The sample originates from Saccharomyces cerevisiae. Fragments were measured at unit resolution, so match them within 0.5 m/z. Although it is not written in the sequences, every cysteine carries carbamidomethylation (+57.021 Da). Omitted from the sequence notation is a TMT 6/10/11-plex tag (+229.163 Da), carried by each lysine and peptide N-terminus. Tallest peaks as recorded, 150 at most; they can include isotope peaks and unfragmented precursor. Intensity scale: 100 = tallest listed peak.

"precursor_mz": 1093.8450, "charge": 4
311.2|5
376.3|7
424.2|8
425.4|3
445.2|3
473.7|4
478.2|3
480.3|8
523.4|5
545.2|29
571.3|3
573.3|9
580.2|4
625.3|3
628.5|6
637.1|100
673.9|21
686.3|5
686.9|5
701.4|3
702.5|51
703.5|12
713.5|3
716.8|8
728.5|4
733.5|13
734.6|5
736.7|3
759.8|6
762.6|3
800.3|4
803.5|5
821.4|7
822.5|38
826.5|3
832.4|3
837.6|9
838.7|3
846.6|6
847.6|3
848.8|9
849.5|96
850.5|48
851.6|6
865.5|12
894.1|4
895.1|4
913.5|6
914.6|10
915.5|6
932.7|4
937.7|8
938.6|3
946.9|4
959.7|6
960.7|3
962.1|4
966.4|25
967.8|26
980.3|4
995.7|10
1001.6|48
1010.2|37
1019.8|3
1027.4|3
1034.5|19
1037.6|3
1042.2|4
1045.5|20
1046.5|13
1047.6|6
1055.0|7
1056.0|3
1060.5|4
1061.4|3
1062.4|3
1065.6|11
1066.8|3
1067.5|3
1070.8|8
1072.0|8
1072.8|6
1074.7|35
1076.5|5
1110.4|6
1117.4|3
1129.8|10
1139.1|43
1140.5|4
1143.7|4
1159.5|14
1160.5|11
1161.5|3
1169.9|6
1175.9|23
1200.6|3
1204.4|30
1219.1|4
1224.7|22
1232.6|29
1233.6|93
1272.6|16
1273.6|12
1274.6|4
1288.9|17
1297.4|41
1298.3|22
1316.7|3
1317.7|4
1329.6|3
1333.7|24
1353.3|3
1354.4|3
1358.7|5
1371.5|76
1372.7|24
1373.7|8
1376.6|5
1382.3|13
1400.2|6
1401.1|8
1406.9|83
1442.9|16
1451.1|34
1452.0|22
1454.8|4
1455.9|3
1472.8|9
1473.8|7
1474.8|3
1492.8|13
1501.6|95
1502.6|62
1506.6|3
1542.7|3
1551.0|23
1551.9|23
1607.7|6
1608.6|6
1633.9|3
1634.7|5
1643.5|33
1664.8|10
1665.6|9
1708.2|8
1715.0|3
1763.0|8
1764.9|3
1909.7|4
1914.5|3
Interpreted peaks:
- b10++, 637.1
- b6+, 849.5
- y20++, 1501.6
- b5+, 702.5
- b6+ M+1, 850.5
- y20+++, 1001.6
- y14++, 1139.1
- y17++, 1297.4
- y16+++, 822.5
- y13++, 1074.7
- y19++, 1451.1
- y15++, 1204.4
- y5++ or a4+, 545.2
- y16++, 1232.6
- y19+++, 967.8
- y11++, 966.4
- y21++, 1551.0
- b8+, 1045.5
- y21+++, 1034.5
- b10+, 1272.6
- b9+, 1159.5
- y2+, 733.5
- b8+ M+1, 1046.5
- y17+++, 865.5
- b10+ M+1, 1273.6
- b5+ M+1, 703.5
- b9+ M+1, 1160.5
- y23++, 1664.8
- y18+++, 914.6
- b4+, 573.3
- y8++, 837.6
- b12+, 1472.8
- y3++, 424.2
- y5-H2O+, 1070.8
- y1+, 376.3
- b12+ M+1, 1473.8
- y4+, 959.7
- y3+, 846.6
- y2+ M+1, 734.6
- y3+ M+1, 847.6
- y4+ M+1, 960.7
- b3+, 445.2
Match: ASGQEFPVNLVTCFEGMEESGSLKLDELIKK
Assignment confidence: 0.99
Modifications: only the fixed ones
Chemical formula: C183[13C]16H323N41[15N]4O59S2
Bond coverage: 21 of 30
Species: Saccharomyces cerevisiae